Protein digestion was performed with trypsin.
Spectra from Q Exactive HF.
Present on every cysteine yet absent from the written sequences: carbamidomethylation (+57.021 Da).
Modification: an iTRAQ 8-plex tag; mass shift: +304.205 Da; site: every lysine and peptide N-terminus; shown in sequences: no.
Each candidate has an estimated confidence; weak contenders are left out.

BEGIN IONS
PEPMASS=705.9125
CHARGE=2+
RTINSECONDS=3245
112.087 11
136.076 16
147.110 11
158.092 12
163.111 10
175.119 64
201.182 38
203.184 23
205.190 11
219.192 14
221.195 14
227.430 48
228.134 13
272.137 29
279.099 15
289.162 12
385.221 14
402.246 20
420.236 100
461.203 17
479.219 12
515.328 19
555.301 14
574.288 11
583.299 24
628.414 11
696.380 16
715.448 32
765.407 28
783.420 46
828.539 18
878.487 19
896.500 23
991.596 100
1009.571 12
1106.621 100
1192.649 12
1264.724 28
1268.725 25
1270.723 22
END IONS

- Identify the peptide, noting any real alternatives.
  DYLSLILNR 0.99

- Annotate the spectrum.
  991.60 → y8
420.24 → b1
175.12 → y1
783.42 → b4
715.45 → y6
272.14 → y2-NH3
765.41 → b4-H2O
583.30 → b2
896.50 → b5
402.25 → y3
878.49 → b5-H2O
515.33 → y4
828.54 → y7
696.38 → b3
136.08 → immonium Y
555.30 → a2
385.22 → y3-NH3
228.13 → int(LN)
1009.57 → b6
158.09 → y1-NH3
289.16 → y2
628.41 → y5
112.09 → immonium R-NH3

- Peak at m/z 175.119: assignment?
  Ion: y1. m/z: 175.119. Corresponds to the last residue (R), charge 1+.